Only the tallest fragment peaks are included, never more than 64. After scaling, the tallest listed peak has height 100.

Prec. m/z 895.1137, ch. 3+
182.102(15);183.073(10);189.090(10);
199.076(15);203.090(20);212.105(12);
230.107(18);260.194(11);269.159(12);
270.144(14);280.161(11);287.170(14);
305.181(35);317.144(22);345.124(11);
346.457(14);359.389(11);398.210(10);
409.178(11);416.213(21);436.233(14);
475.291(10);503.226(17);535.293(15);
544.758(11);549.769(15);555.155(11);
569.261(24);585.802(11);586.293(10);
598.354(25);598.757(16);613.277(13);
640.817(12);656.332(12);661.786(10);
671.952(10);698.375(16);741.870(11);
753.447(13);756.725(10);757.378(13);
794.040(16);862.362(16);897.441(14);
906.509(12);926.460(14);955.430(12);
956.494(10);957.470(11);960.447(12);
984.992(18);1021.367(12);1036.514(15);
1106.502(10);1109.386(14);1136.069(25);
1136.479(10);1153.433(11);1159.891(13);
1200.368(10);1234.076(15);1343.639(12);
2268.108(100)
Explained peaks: y10 926.460 | y14++ 698.375 | y19++ 956.494 | y20++ +G 984.992 | y23 +PTT 2268.108 | b4 416.213 | y18-NH3++ 897.441 | b3-H2O 270.144 | b4-H2O 398.210 | internal-STQ 317.144
Putative peptide: VSTQPTTGTQEASAELRPAAAPESGAR - weak, 60%
Precursor neutral mass: 2682.319 Da

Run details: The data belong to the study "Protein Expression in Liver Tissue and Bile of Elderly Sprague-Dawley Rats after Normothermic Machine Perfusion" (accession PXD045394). The sample was obtained from Rattus norvegicus. Sample conditions: strain: Sprague-Dawley; material: liver tissue. The protein sample was treated with trypsin for digestion. Mass spectrometer used: impact II.